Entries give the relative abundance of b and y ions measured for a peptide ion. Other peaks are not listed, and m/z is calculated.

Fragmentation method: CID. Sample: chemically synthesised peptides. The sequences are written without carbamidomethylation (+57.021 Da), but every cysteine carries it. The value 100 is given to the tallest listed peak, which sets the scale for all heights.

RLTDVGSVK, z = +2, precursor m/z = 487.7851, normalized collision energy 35
pk 828.4574 100 (b8)
pk 414.7323 80 (b8(2+))
pk 729.3890 71 (b7)
pk 642.3569 26 (b6)
pk 585.3355 25 (b5)
pk 246.1812 23 (y2)
pk 147.1128 21 (y1)
pk 390.2347 19 (y4)
pk 333.2133 17 (y3)
pk 371.2401 15 (b3)
pk 818.4618 10 (y8)
pk 270.1924 7 (b2)
pk 365.1981 7 (b7(2+))
pk 489.3031 7 (y5)
pk 705.3777 6 (y7)
pk 353.1925 4 (y7(2+))
pk 604.3301 3 (y6)
pk 293.1714 2 (b5(2+))
pk 409.7346 2 (y8(2+))
pk 245.1552 1 (y5(2+))
pk 321.6821 1 (b6(2+))

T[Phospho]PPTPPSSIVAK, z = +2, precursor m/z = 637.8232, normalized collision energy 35
pk 798.4720 100 (y8)
pk 899.5197 77 (y9)
pk 498.7899 72 (y10(2+))
pk 996.5724 49 (y10)
pk 547.3162 44 (y11(2+))
pk 477.1745 29 (b4)
pk 399.7396 16 (y8(2+))
pk 604.3665 12 (y6)
pk 701.4192 12 (y7)
pk 279.0740 10 (b2)
pk 574.2272 9 (b5)
pk 317.2183 8 (y3)
pk 1128.5337 7 (b11)
pk 450.2635 6 (y9(2+))
pk 1057.4966 6 (b10)
pk 376.1268 5 (b3)
pk 517.3344 5 (y5)
pk 218.1499 4 (y2)
pk 351.2133 4 (y7(2+))
pk 430.3024 3 (y4)
pk 958.4282 3 (b9)
pk 758.3121 2 (b7)
pk 845.3441 2 (b8)
pk 671.2800 1 (b6)
pk 1093.6252 1 (y11)

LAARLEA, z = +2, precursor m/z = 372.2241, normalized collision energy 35
pk 559.3198 100 (y5)
pk 327.7003 47 (b6(2+))
pk 185.1284 36 (b2)
pk 630.3569 20 (y6)
pk 654.3933 19 (b6)
pk 488.2827 5 (y4)
pk 525.3508 5 (b5)
pk 412.2667 3 (b4)
pk 219.0975 2 (y2)
pk 256.1656 2 (b3)
pk 332.1816 2 (y3)

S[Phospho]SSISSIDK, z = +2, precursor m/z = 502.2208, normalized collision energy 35
pk 549.2878 100 (y5)
pk 455.1537 31 (b4)
pk 462.2558 29 (y4)
pk 662.3719 27 (y6)
pk 749.4039 17 (y7)
pk 262.1397 13 (y2)
pk 342.0697 13 (b3)
pk 255.0377 12 (b2)
pk 857.3288 10 (b8)
pk 542.1858 7 (b5)
pk 375.2238 6 (y3)
pk 742.3019 6 (b7)
pk 147.1128 4 (y1)
pk 418.7216 2 (y8(2+))
pk 629.2178 2 (b6)
pk 331.6896 1 (y6(2+))

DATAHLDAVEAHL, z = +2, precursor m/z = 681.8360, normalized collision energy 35
pk 616.2888 100 (b12(2+))
pk 624.3226 39 (y12(2+))
pk 1094.5112 38 (b11)
pk 867.4570 29 (y8)
pk 502.7616 27 (y9(2+))
pk 1023.4742 26 (b10)
pk 754.3730 25 (y7)
pk 1004.5160 25 (y9)
pk 568.3090 20 (y5)
pk 588.8040 19 (y11(2+))
pk 609.2991 19 (b6)
pk 894.4316 19 (b9)
pk 538.2802 15 (y10(2+))
pk 469.2405 14 (y4)
pk 639.3461 14 (y6)
pk 496.2150 13 (b5)
pk 269.1608 11 (y2)
pk 724.3260 11 (b7)
pk 340.1979 9 (y3)
pk 795.3632 8 (b8)
pk 1075.5531 5 (y10)
pk 512.2407 4 (b10(2+))
pk 288.1190 3 (b3)
pk 305.1532 2 (b6(2+))
pk 359.1561 2 (b4)
pk 1231.5702 1 (b12)

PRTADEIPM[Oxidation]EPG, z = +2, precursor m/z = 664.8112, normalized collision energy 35
pk 783.3995 100 (b7)
pk 546.2228 74 (y5)
pk 1156.5303 32 (b10)
pk 578.7688 30 (b10(2+))
pk 627.2952 8 (b11(2+))
pk 1027.4877 7 (b9)
pk 541.2729 5 (b5)
pk 514.2475 3 (b9(2+))
pk 670.3155 3 (b6)
pk 302.1347 2 (y3)
pk 788.3495 2 (y7)
pk 426.2459 1 (b4)
pk 880.4523 1 (b8)

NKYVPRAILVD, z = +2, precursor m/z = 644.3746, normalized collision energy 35
pk 577.8558 100 (b10(2+))
pk 1045.6040 79 (y9)
pk 783.4723 69 (y7)
pk 882.5407 53 (y8)
pk 528.3217 43 (b9(2+))
pk 505.2769 37 (b4)
pk 406.2085 20 (b3)
pk 587.3531 15 (y10(2+))
pk 1055.6360 12 (b9)
pk 243.1452 11 (b2)
pk 942.5519 10 (b8)
pk 471.7796 9 (b8(2+))
pk 233.1132 3 (y2)
pk 530.3184 3 (y5)
pk 829.4679 3 (b7)
pk 346.1973 2 (y3)
pk 523.3057 2 (y9(2+))
pk 686.4196 2 (y6)
pk 758.4308 2 (b6)
pk 301.6685 1 (b5(2+))

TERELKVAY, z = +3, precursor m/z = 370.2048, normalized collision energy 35
pk 464.2665 100 (b8(2+))
pk 182.0812 67 (y1)
pk 504.2797 64 (y8(2+))
pk 439.7584 48 (y7(2+))
pk 480.2816 20 (y4)
pk 352.1867 17 (y3)
pk 428.7480 11 (b7(2+))
pk 629.3253 11 (b5)
pk 231.0975 9 (b2)
pk 253.1183 9 (y2)
pk 361.7078 8 (y6(2+))
pk 315.1663 6 (b5(2+))
pk 379.2138 6 (b6(2+))
pk 258.6243 5 (b4(2+))
pk 297.1865 3 (y5(2+))
pk 516.2413 3 (b4)
pk 593.3657 3 (y5)
pk 757.4203 3 (b6)
pk 387.1987 2 (b3)

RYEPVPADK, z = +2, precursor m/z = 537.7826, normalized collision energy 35
pk 645.3355 100 (b5)
pk 430.2296 73 (y4)
pk 928.4523 26 (b8)
pk 813.4254 21 (b7)
pk 529.2980 20 (y5)
pk 449.2143 15 (b3)
pk 262.1397 14 (y2)
pk 626.3508 10 (y6)
pk 320.1717 2 (b2)
pk 333.1768 2 (y3)
pk 371.6978 2 (b6(2+))
pk 742.3882 2 (b6)
pk 918.4567 2 (y8)
pk 464.7298 1 (b8(2+))
pk 546.2671 1 (b4)

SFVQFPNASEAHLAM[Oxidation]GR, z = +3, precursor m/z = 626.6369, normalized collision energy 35
pk 708.8381 100 (y13(2+))
pk 772.8674 77 (y14(2+))
pk 822.4016 52 (y15(2+))
pk 635.3038 32 (y12(2+))
pk 609.3031 20 (b5)
pk 235.1077 13 (b2)
pk 334.1761 11 (b3)
pk 823.8852 10 (b15(2+))
pk 462.2347 6 (b4)
pk 586.7775 4 (y11(2+))
pk 700.3559 3 (y6)
pk 450.2129 2 (y4)
pk 494.2375 2 (y9(2+))
pk 563.2970 2 (y5)
pk 386.2001 1 (y7(2+))
pk 771.3930 1 (y7)
pk 820.3988 1 (b7)

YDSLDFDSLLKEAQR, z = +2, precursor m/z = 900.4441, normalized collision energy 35
pk 761.3990 100 (y13(2+))
pk 944.5524 55 (y8)
pk 1206.6477 33 (y10)
pk 631.3522 31 (y5)
pk 744.4363 28 (y6)
pk 503.2572 24 (y4)
pk 1059.5793 24 (y9)
pk 857.5203 18 (y7)
pk 1321.6747 18 (y11)
pk 603.8275 16 (y10(2+))
pk 374.2146 14 (y3)
pk 856.3359 14 (b7)
pk 661.3409 12 (y11(2+))
pk 594.2406 9 (b5)
pk 1426.6737 8 (b12)
pk 717.8830 7 (y12(2+))
pk 818.9125 6 (y14(2+))
pk 366.1296 5 (b3)
pk 1169.5361 5 (b10)
pk 1056.4520 4 (b9)
pk 741.3090 3 (b6)
pk 1497.7108 3 (b13)
pk 279.0975 2 (b2)
pk 303.1775 2 (y2)
pk 713.8405 2 (b12(2+))
pk 1297.6311 2 (b11)
pk 1625.7693 2 (b14)
pk 479.2137 1 (b4)
pk 530.2933 1 (y9(2+))
pk 813.3883 1 (b14(2+))
pk 1434.7587 1 (y12)

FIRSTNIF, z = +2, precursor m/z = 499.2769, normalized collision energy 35
pk 417.2609 100 (b3)
pk 832.4676 66 (b7)
pk 719.3835 34 (b6)
pk 166.0863 24 (y1)
pk 737.3940 10 (y6)
pk 360.1954 9 (b6(2+))
pk 279.1703 6 (y2)
pk 261.1598 4 (b2)
pk 425.7427 3 (y7(2+))
pk 605.3406 3 (b5)
pk 393.2133 2 (y3)
pk 581.2930 2 (y5)

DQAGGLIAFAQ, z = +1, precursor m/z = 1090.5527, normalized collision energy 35
pk 944.4836 100 (b10)
pk 873.4465 77 (b9)
pk 726.3781 25 (b8)
pk 655.3409 18 (b7)
pk 847.4672 8 (y9)
pk 549.3031 6 (y5)
pk 776.4301 6 (y8)
pk 542.2569 3 (b6)
pk 436.2191 2 (y4)
pk 719.4086 2 (y7)
pk 662.3872 1 (y6)
pk 975.5258 1 (y10)

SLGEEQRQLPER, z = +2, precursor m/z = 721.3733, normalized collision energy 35
pk 1267.6277 100 (b11)
pk 463.7620 99 (y7(2+))
pk 401.2143 96 (y3)
pk 1041.5323 94 (b9)
pk 528.2833 46 (y8(2+))
pk 642.3569 42 (y5)
pk 514.2984 36 (y4)
pk 621.3153 29 (y10(2+))
pk 800.3897 26 (b7)
pk 928.4483 17 (b8)
pk 677.8573 13 (y11(2+))
pk 592.8046 7 (y9(2+))
pk 304.1616 4 (y2)
pk 798.4581 4 (y6)
pk 1138.5851 4 (b10)
pk 258.1448 3 (b3)
pk 516.2300 3 (b5)
pk 387.1874 2 (b4)
pk 399.7327 2 (y6(2+))
pk 521.2698 2 (b9(2+))
pk 644.2886 2 (b6)
pk 1241.6233 2 (y10)
pk 464.7278 1 (b8(2+))
pk 1055.5592 1 (y8)
pk 1184.6018 1 (y9)